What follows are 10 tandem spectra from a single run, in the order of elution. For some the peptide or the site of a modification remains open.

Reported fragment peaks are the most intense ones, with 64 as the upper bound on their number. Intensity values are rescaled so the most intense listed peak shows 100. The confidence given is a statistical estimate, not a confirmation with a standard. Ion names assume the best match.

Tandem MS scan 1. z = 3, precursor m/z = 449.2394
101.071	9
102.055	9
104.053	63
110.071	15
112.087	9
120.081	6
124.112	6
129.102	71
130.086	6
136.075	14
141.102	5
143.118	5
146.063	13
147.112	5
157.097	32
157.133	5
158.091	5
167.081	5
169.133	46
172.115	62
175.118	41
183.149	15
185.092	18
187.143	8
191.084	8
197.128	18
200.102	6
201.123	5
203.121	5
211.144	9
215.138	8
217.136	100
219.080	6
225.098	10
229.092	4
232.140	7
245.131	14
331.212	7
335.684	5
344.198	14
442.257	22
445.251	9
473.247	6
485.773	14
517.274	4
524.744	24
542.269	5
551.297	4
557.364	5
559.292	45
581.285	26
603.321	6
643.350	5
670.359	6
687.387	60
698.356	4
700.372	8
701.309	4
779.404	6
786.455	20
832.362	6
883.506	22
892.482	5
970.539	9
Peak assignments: 175.118 is y1 +R, 232.140 is y2 +G, 445.251 is y4 +NV, 559.292 is y5 +N, 687.387 is y6 +K, 344.198 is y6++, 786.455 is y7 +V, 883.506 is y8 +P, 442.257 is y8++, 970.539 is y9 +S, 485.773 is y9++, 551.297 is y10++ +M, 245.131 is b2 +MI, 158.091 is y1-NH3, 542.269 is y5-NH3, 670.359 is y6-NH3, 335.684 is y6-NH3++, 217.136 is a2, 129.102 is VG-CO internal, 157.097 is VG internal, 167.081 is SP-H2O internal, 169.133 is PV-CO internal, 185.092 is SP internal, 191.084 is MS-CO internal, 197.128 is PV internal, 219.080 is MS internal, 229.092 is NN internal, 104.053 is immonium M, 112.087 is immonium R-NH3
Sequence: MIMSPVKNNVGR
ID confidence: 99%
Could also be: none close
Modified residues: none
Cleavages seen: 9 of 11

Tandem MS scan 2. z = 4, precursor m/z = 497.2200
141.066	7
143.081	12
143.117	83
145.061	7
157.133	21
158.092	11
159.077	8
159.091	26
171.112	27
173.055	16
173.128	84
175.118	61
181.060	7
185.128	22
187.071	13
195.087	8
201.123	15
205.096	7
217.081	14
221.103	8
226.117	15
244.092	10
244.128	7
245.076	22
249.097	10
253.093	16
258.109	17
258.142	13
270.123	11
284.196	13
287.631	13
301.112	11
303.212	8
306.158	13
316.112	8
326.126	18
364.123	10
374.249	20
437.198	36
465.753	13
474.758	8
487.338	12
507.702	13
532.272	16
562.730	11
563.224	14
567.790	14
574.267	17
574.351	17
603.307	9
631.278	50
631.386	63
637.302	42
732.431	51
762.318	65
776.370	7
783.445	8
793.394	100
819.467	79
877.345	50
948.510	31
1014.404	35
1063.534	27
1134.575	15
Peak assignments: 175.118 is y1 +R, 306.158 is y2 +M, 437.198 is y3 +M, 287.631 is y4++ +H, 631.278 is y5 +G, 762.318 is y6 +M, 877.345 is y7 +D, 1014.404 is y8 +H, 507.702 is y8++, 171.112 is b2 +IG, 158.092 is y1-NH3, 562.730 is y9-H2O++, 563.224 is y9-NH3++, 143.117 is a2, 258.142 is a3, 301.112 is GDQ internal, 326.126 is MGH internal, 159.091 is immonium W
Sequence: IGDQWDKQHDMGHMMR selected as M+1
ID confidence: 90%
Could also be: none close
Modified residues: none
Cleavages seen: 9 of 15

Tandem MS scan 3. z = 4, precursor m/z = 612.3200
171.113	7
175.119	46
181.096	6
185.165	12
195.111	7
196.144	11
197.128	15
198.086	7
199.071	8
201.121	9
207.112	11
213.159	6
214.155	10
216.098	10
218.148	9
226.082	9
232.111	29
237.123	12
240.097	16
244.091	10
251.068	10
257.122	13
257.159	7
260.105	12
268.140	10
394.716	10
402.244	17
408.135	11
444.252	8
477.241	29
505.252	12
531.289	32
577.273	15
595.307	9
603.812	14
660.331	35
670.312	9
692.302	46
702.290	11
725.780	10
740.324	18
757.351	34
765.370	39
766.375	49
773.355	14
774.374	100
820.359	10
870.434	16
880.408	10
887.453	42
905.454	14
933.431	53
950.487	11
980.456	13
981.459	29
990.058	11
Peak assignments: 175.119 is y1 +R, 402.244 is y3 +NL, 531.289 is y4 +E, 660.331 is y5 +E, 774.374 is y6 +N, 887.453 is y7 +L, 577.273 is b4, 692.302 is b5 +D, 820.359 is b6 +Q, 933.431 is b7 +L, 595.307 is b9++ +KQ, 757.351 is y6-NH3, 870.434 is y7-NH3, 268.140 is b2-NH3, 216.098 is DQ-CO internal, 244.091 is DQ internal, 257.122 is QQ internal, 257.159 is KQ internal
Sequence: QRYEDQLKQQQLLNEENLR selected as M+1
ID confidence: 90%
Could also be: none close
Modified residues: none
Cleavages seen: 11 of 18

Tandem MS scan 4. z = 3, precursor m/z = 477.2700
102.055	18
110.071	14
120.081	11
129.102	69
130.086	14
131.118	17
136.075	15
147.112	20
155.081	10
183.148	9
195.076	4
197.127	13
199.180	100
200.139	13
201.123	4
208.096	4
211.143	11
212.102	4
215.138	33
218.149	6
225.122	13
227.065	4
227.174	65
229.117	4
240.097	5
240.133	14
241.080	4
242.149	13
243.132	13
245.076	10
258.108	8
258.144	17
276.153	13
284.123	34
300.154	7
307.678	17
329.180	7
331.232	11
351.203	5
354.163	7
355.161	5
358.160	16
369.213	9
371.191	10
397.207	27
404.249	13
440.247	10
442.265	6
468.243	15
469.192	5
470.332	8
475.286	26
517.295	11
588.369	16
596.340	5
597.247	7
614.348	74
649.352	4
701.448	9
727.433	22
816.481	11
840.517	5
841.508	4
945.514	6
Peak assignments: 147.112 is y1 +K, 276.153 is y2 +E, 404.249 is y3 +K, 475.286 is y4 +A, 588.369 is y5 +L, 701.448 is y6 +L, 816.481 is y7 +D, 945.514 is y8 +E, 242.149 is b2 +IQ, 371.191 is b3 +E, 129.102 is y1-H2O, 130.086 is y1-NH3, 258.144 is y2-H2O, 649.352 is y11-H2O++, 225.122 is b2-NH3, 354.163 is b3-NH3, 102.055 is immonium E
Sequence: IQELEDLLAKEK selected as M+1
ID confidence: 90%
Could also be: none close
Modified residues: none
Cleavages seen: 10 of 11

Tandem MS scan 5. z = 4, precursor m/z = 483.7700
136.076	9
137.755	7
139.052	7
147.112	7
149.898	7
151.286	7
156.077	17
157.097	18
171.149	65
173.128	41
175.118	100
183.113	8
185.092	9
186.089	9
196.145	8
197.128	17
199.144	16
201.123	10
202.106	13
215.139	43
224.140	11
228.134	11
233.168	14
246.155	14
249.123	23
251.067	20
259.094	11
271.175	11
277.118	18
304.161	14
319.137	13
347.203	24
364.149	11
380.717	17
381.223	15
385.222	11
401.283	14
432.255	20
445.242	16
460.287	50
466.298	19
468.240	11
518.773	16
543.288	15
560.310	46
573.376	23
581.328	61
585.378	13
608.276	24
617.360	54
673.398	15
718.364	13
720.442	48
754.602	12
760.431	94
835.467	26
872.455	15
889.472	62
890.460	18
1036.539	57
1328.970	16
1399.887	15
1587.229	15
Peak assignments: 175.118 is y1 +R, 304.161 is y2 +E, 432.255 is y3 +K, 560.310 is y4 +Q, 673.398 is y5 +L, 760.431 is y6 +S, 380.717 is y6++, 889.472 is y7 +E, 445.242 is y7++, 1036.539 is y8 +F, 518.773 is y8++, 543.288 is y4-NH3, 224.140 is b2-H2O, 466.298 is b4-NH3, 581.328 is b5-NH3, 364.149 is FES internal
Sequence: QLKLDPSIFESLQKER selected as M+1
ID confidence: 90%
Could also be: none close
Modified residues: none
Cleavages seen: 8 of 15

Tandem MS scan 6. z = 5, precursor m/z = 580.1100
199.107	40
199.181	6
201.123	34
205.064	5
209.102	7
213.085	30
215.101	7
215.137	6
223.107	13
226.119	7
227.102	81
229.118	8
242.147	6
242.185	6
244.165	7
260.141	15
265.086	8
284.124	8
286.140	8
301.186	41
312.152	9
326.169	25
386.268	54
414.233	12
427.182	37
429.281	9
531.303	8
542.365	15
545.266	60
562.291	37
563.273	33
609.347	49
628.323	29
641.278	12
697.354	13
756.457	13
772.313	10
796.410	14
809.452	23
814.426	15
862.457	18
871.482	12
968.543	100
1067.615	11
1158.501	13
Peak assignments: 244.165 is y2 +PK, 301.186 is y3 +G, 429.281 is y4 +K, 542.365 is y5 +I, 756.457 is y7 +VD, 871.482 is y8 +D, 968.543 is y9 +P, 1067.615 is y10 +V, 862.457 is y16-NH3++, 286.140 is VEG internal, 312.152 is VPD internal, 414.233 is KVEG internal, 427.182 is PDVD internal
Sequence: VKGDMDVSVPKVEGEMKVPDVDIKGPK
ID confidence: 90%
Could also be: none close
Modified residues: none
Cleavages seen: 8 of 26

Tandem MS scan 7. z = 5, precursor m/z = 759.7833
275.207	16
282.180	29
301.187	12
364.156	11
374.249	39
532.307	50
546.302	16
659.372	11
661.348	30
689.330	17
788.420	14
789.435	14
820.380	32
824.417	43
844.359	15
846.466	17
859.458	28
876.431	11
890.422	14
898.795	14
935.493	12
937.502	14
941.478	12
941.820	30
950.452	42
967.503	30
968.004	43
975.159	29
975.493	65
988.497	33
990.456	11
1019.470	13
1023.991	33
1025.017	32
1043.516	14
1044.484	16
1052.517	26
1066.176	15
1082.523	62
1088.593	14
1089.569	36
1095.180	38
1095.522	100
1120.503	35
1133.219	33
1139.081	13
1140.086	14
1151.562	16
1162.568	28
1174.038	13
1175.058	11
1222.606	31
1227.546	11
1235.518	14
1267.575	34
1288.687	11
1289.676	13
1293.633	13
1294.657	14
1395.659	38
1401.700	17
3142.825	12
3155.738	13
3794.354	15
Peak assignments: 275.207 is y2 +KK, 532.307 is y5 +AGE, 661.348 is y6 +E, 824.417 is y7 +Y, 937.502 is y8 +L, 1052.517 is y9 +D, 967.503 is y17++, 1025.017 is y18++ +D, 1082.523 is y19++ +D, 1139.081 is y20++ +L, 1066.176 is y29+++, 1095.180 is y30+++ +S, 1162.568 is y10-H2O, 968.004 is y17++ 13C, 1095.522 is y30+++ 13C
Sequence: VLVSLSAGGRDEGNYLDDALVRQDAQDLYEAGEKK
ID confidence: 90%
Could also be: none close
Modified residues: none
Cleavages seen: 12 of 34

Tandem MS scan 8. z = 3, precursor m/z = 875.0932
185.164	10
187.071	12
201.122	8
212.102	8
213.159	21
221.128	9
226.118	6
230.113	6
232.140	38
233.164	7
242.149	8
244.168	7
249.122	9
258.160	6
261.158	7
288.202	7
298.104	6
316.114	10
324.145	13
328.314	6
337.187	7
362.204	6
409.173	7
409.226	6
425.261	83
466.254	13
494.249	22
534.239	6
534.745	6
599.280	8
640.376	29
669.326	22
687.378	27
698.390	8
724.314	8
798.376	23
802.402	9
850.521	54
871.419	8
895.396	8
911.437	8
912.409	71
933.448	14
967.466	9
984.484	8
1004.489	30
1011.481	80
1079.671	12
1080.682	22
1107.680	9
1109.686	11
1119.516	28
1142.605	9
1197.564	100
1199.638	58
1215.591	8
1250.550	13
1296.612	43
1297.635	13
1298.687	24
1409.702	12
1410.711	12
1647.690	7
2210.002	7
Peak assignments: 288.202 is y2 +LR, 425.261 is y3 +H, 669.326 is y5 +ED, 798.376 is y6 +E, 912.409 is y7 +N, 1011.481 is y8 +V, 1197.564 is y9 +W, 599.280 is y9++, 1296.612 is y10 +V, 1409.702 is y11 +L, 494.249 is b4, 724.314 is b6 +N[+0.9840]D, 534.239 is b9++ +NKT, 895.396 is y7-NH3, 466.254 is a4, 185.164 is LV-CO internal, 213.159 is LV internal, 221.128 is TF-CO internal, 233.164 is FL-CO internal, 249.122 is TF internal, 261.158 is FL internal, 324.145 is WH internal, 362.204 is TFL internal, 534.745 is b9++ 13C, 1410.711 is y11 13C
Sequence: GIWHN[+0.9840]DNKTFLVWVNEEDHLR
ID confidence: 80%
Could also be: GIWHNDN[+0.9840]KTFLVWVNEEDHLR, 20%
The fragments leave the site open.

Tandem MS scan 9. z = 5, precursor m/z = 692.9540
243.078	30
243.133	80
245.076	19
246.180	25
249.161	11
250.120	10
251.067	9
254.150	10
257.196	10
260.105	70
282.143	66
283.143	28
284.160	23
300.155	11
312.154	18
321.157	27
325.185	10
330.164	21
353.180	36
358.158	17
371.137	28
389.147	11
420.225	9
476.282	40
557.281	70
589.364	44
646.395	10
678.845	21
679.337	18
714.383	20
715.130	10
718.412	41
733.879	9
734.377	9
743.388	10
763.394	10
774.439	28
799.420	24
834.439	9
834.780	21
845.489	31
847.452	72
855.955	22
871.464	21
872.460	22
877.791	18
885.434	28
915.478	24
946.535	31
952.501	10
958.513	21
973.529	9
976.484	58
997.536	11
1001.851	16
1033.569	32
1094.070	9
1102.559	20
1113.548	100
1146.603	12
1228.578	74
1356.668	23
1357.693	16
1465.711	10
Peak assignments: 476.282 is y4, 589.364 is y5 +I, 718.412 is y6 +E, 847.452 is y7 +E, 976.484 is y8 +E, 1113.548 is y9 +H, 557.281 is y9++, 1228.578 is y10 +N[+0.9840], 1356.668 is y11 +K, 678.845 is y11++, 799.420 is y13++ +LK, 834.439 is y21+++, 330.164 is b3 +TDL, 733.879 is y12-H2O++, 734.377 is y12-NH3++, 872.460 is y14-NH3++, 312.154 is b3-H2O, 282.143 is IEG-H2O internal, 300.155 is IEG internal, 358.158 is DLE internal, 371.137 is EMQ-H2O internal, 389.147 is EMQ internal, 834.780 is y21+++ 13C
Sequence: TDLEMQIEGLKEELAYLKKN[+0.9840]HEEEISTLR
ID confidence: 90%
Could also be: none close
Modified residues: deamidation on N20
Cleavages seen: 11 of 28

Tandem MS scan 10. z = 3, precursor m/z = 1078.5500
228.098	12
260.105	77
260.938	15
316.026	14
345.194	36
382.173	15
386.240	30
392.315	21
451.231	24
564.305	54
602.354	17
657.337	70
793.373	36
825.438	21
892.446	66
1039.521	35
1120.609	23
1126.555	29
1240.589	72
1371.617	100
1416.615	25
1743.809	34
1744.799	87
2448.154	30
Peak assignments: 451.231 is y3 +FER, 564.305 is y4 +I, 793.373 is y6 +ND, 892.446 is y7 +V, 1039.521 is y8 +F, 1126.555 is y9 +S, 1240.589 is y10 +N, 1371.617 is y11 +M, 1743.809 is y15, 260.105 is AMG internal
Sequence: VLKQVHPDTGISSKAMGIMNSFVNDIFER
ID confidence: 90%
Could also be: none close
Modified residues: none
Cleavages seen: 9 of 28

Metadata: Derived from Homo sapiens. Sample conditions: material: colon mucosa biopsy (sigmoid); clinical group: ulcerative colitis (non-inflamed tissue); method: nanoLC C18, Q Exactive Plus, positive DDA, label-free. For digestion, trypsin was used. The technique used to fragment the peptides was HCD.